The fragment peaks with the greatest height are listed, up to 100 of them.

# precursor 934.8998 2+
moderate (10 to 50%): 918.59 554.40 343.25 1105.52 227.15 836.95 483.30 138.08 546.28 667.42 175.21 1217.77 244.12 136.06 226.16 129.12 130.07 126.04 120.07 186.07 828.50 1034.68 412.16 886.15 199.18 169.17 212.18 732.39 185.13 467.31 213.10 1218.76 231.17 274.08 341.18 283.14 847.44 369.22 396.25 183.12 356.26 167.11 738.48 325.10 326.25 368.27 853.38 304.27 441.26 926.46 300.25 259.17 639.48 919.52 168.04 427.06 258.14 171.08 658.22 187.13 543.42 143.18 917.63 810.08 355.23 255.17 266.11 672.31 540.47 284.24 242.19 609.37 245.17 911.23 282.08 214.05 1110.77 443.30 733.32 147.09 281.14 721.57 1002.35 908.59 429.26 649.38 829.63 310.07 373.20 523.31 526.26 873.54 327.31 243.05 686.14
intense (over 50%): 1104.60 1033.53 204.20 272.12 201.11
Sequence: AEAAAS[Phospho]ALADADADLEER
Certainty: 99%
Chemical formula: C72H118N21O35P
Calculated mass: 1867.7837 Da
Explained intensity: 38%
Observed mass: 1867.785 Da
Order not shown by the fragments: A1-E2, A5-A7, A13-D14, L15-E16
Interpreted peaks: 175.21: y1, 304.27: y2, 546.28: y4, 732.39: y6, 847.44: y7, 918.59: y8, 1033.53: y9, 1104.60: y10, 1217.77: y11, 609.37: y11++, 201.11: b2, 272.12: b3, 343.25: b4, 183.12: b2-H2O, 325.10: b4-H2O, 396.25: b5-H2O, 483.30: b6-H3PO4, 554.40: b7-H3PO4, 667.42: b8-H3PO4, 738.48: b9-H3PO4, 853.38: b10-H3PO4, 244.12: a3, 886.15: parent-H3PO4++, 919.52: y8 isotope, 1034.68: y9 isotope, 1105.52: y10 isotope, 1218.76: y11 isotope

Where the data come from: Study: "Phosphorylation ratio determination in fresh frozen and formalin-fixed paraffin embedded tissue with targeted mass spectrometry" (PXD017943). The origin of the sample is Homo sapiens. Conditions of this sample: material: fresh frozen brain tissue; clinical group: normal brain. Acquired on Orbitrap Fusion Lumos. Low-resolution MS/MS; allow 0.5 m/z on fragment masses.